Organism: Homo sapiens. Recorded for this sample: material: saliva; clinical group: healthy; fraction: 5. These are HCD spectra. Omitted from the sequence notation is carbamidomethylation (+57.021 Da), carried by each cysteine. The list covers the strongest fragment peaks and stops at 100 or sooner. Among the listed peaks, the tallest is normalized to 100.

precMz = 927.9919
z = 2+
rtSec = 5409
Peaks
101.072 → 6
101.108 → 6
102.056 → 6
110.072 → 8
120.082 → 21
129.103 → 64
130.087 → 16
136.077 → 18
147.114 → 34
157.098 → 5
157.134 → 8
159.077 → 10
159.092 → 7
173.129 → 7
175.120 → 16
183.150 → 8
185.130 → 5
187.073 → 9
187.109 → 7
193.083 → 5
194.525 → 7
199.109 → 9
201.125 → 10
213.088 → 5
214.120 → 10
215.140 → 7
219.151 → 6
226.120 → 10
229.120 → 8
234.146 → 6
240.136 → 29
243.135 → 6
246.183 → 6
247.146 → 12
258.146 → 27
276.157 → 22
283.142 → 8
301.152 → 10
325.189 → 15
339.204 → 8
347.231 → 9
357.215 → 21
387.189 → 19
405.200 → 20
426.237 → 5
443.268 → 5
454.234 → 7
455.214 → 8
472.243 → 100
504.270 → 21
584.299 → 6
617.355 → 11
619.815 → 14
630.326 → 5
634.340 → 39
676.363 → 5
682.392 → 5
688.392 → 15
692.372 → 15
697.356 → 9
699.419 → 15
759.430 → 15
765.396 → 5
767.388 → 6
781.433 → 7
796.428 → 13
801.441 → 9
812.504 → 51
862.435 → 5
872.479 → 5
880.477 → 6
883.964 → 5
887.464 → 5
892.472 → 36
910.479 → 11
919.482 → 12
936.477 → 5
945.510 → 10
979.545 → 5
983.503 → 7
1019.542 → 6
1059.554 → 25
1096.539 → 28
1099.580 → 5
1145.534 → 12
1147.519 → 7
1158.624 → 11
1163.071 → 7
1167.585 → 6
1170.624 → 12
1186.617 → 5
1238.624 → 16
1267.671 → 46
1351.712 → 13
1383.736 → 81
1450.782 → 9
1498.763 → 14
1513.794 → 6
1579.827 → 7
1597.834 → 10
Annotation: y1 (147.11), y2 (276.16), y3 (405.20), y4 (504.27), y5 (617.36), y6 (688.39), y7 (759.43), y8 (945.51), y9 (1059.55), y10 (1158.62), y12 (1383.74), y12^2 (692.37), y13 (1498.76), y14 (1597.83), b2 (258.15), b3 (357.22), b4 (472.24), b6 (697.36), b7 (796.43), b9 (1096.54), b10 (1167.59), b10^2 (584.30), b11 (1238.62), b11^2 (619.82), b12 (1351.71), b12^2 (676.36), b13 (1450.78), b14 (1579.83), y1-H2O (129.10), y1-NH3 (130.09), y3-H2O (387.19), b2-H2O (240.14), b3-H2O (339.20), b4-H2O (454.23), b4-NH3 (455.21), a1 (101.11), p-NH3^2 (919.48), AL-CO internal (157.13), AL internal (185.13), EV-CO internal (201.13), DP internal (213.09), VN internal (214.12), PQ internal (226.12), EV internal (229.12), PQV internal (325.19), Q immonium (101.07), E immonium (102.06), W immonium (159.09)
Sequence: KEVDPQVNWAALVEEK, near certain, 99%
Mods: none; Elemental formula: C83H131N21O27; Calculated monoisotopic mass: 1853.9523 Da; Mass error: +9.1 ppm; Source protein: Periplakin (PPL, O60437); Position in protein: 130-145; Protein's organism: Homo sapiens; Precursor neutral mass: 1853.969 Da; Stretches of unproven order: K1-E2, P5-Q6